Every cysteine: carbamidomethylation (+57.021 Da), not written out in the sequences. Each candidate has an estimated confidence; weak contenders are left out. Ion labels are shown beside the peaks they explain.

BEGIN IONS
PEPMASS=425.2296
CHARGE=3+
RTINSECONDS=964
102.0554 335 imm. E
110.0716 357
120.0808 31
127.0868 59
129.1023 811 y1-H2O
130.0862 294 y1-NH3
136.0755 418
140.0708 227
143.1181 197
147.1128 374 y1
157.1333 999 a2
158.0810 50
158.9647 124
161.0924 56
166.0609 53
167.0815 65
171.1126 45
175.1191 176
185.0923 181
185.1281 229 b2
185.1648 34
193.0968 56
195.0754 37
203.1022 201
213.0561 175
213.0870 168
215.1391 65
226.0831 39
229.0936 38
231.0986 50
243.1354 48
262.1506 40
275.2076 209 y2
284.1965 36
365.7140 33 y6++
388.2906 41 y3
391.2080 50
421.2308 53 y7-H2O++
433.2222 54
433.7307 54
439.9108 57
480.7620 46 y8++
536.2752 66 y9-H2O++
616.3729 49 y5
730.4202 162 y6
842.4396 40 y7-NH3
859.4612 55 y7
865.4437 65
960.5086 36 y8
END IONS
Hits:
1) ALETENNNLKK	near certain
Mods: none | From protein: Translation elongation factor EF1B beta/delta subunit guanine nucleotide exchange domain-containing protein (DPMN_124029, A0A9D4GVE3) | Neutral mass: 1272.667 Da | Order taken from the database: A1-L2

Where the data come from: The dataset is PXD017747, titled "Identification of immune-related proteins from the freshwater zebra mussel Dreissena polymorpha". Sample source (organism): Dreissena polymorpha. The digesting enzyme was trypsin. Instrument: Q Exactive HF.